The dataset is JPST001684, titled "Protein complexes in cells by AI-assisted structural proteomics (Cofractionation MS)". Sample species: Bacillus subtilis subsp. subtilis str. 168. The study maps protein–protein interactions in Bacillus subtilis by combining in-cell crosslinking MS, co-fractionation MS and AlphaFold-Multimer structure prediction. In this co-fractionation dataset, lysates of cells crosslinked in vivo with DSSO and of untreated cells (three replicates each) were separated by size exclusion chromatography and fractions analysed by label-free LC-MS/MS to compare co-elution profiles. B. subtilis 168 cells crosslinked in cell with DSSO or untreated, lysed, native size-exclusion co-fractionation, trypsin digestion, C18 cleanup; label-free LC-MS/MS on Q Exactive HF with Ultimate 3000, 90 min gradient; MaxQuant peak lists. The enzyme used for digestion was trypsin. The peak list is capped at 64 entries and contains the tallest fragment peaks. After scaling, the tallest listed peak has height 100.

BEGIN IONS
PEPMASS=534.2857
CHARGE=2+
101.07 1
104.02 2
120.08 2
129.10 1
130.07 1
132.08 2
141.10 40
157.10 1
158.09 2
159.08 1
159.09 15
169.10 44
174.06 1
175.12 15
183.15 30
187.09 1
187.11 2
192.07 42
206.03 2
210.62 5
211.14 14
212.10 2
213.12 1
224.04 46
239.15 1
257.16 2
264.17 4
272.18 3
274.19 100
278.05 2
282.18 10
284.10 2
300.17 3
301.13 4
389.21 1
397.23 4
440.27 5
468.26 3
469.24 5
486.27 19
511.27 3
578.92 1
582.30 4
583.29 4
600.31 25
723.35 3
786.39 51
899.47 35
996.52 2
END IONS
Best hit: APLWNPDVR [0.99]
Elemental formula: C49H74N14O13
Monoisotopic mass: 1066.5560 Da
Share of listed intensity explained: 79%
Cleavages seen: 8 of 8
Organism: Bacillus subtilis
Identified fragments: 141.10 a2, 158.09 y1-NH3, 159.09 imm. W, 169.10 b2, 175.12 y1, 183.15 PL-CO internal, 211.14 PL internal, 212.10 NP internal, 257.16 y2-NH3, 264.17 b3-H2O, 272.18 LW-CO internal, 274.19 y2, 282.18 b3, 300.17 LW internal, 301.13 WN internal, 389.21 y3, 397.23 PLW internal, 440.27 a4, 468.26 b4, 469.24 y4-NH3, 486.27 y4, 511.27 PLWN internal, 582.30 b5, 583.29 y5-NH3, 600.31 y5, 723.35 PLWNPD internal, 786.39 y6, 899.47 y7, 996.52 y8